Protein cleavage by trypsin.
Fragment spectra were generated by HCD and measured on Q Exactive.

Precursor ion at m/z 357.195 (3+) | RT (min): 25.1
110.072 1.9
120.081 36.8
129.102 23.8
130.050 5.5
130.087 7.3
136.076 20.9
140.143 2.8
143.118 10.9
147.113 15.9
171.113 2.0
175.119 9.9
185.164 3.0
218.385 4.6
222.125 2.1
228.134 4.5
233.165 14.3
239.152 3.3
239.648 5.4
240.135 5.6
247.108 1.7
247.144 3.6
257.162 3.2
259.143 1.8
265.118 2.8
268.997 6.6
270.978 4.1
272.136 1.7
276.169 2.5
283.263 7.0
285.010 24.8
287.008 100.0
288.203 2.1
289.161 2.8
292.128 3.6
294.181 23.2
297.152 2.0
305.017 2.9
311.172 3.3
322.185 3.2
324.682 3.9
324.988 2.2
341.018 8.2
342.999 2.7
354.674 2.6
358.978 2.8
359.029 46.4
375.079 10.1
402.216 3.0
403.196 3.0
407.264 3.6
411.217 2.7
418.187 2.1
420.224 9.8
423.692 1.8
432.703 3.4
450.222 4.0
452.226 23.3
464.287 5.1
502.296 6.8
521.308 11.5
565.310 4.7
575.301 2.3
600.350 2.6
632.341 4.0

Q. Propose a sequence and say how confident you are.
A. KQYEGGIFK
Confidence: 0.99

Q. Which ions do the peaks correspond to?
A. 120.081 = immonium F, 129.102 = y1-H2O, 130.087 = y1-NH3, 136.076 = immonium Y, 147.113 = y1, 228.134 = int. GGI, 239.152 = b2-H2O, 240.135 = b2-NH3, 257.162 = b2, 276.169 = y2-H2O, 294.181 = y2, 402.216 = b3-H2O, 403.196 = b3-NH3, 407.264 = y3, 420.224 = b3, 464.287 = y4, 521.308 = y5, 632.341 = y6-H2O

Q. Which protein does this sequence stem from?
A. Uridine 5'-monophosphate synthase (UMPS, P11172), residues 324 to 332.

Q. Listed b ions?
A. b2 and b3.

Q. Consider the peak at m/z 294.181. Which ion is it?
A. What appears at m/z 294.181 is y2, namely the last 2 residues (FK), charge 1+.